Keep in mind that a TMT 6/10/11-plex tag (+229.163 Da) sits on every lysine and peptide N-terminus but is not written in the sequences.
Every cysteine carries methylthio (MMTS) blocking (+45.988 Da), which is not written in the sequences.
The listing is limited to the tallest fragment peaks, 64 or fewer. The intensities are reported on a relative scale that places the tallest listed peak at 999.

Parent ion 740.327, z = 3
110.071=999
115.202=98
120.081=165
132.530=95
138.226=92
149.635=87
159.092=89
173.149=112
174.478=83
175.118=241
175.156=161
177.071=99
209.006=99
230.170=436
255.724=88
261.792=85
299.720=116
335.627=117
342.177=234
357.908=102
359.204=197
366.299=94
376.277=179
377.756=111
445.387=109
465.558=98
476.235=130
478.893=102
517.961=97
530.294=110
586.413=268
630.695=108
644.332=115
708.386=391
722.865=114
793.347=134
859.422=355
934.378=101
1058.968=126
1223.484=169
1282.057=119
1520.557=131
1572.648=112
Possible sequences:
1. HYNTNHEADDWCVPSR | good, 90%
Modifications: only the fixed ones
Explained intensity: 44%
Backbone bonds with an ion: 7 of 15
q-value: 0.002
Residues whose order the peaks leave open: H1-Y2, T4-N5, E7-D10, W11-V13, P14-S15
Assignments: 110.07 -> imm(H), 159.09 -> imm(W), 175.12 -> y1+, 230.17 -> tag ion, 342.18 -> y3-NH3+, 359.20 -> y3+, 530.29 -> b2+, 644.33 -> b3+, 793.35 -> y6+, 859.42 -> b5+, 1223.48 -> y10+

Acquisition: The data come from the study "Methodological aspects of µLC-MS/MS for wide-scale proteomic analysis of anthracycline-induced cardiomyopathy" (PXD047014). The specimen is from Oryctolagus cuniculus. Conditions of this sample: strain: New Zealand White; material: left ventricular myocardium; tmt channels: daunorubicin-treated and saline control, 3 animals each. Proteolysis was carried out with trypsin. Fragmentation was carried out by HCD, with Q Exactive as the instrument.